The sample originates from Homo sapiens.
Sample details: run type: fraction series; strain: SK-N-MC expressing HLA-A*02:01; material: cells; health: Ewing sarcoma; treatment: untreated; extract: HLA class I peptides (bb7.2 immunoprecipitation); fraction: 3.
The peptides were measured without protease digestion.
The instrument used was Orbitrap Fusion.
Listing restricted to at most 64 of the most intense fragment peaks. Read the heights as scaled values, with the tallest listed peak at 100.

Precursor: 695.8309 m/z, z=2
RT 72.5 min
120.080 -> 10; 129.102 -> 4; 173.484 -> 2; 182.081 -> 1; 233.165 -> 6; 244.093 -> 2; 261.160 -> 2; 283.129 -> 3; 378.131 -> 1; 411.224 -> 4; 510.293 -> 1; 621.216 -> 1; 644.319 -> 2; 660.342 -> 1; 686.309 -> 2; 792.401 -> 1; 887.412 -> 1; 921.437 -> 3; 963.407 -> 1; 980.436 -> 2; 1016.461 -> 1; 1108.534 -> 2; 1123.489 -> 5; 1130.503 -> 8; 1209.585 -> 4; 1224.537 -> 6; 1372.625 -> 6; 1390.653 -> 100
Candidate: FLNEDFDVKTY
Conf.: high
Error: +1.4 ppm; Explained intensity: 81%; Bonds covered: 7 of 10; Protein: Conserved oligomeric Golgi complex subunit 5 (COG5, Q9UP83); Species: Homo sapiens
Labelled peaks:
120.080 -> 10 = immonium F; 129.102 -> 4 = ?; 173.484 -> 2 = ?; 182.081 -> 1 = y(1); 233.165 -> 6 = a(2); 244.093 -> 2 = ?; 261.160 -> 2 = b(2); 283.129 -> 3 = y(2); 378.131 -> 1 = int DFD; 411.224 -> 4 = y(3); 510.293 -> 1 = y(4); 621.216 -> 1 = ?; 644.319 -> 2 = ?; 660.342 -> 1 = ?; 686.309 -> 2 = ?; 792.401 -> 1 = ?; 887.412 -> 1 = y(7); 921.437 -> 3 = ?; 963.407 -> 1 = b(8)-NH3; 980.436 -> 2 = b(8); 1016.461 -> 1 = y(8); 1108.534 -> 2 = b(9); 1123.489 -> 5 = ?; 1130.503 -> 8 = y(9); 1209.585 -> 4 = b(10); 1224.537 -> 6 = ?; 1372.625 -> 6 = ?; 1390.653 -> 100 = precursor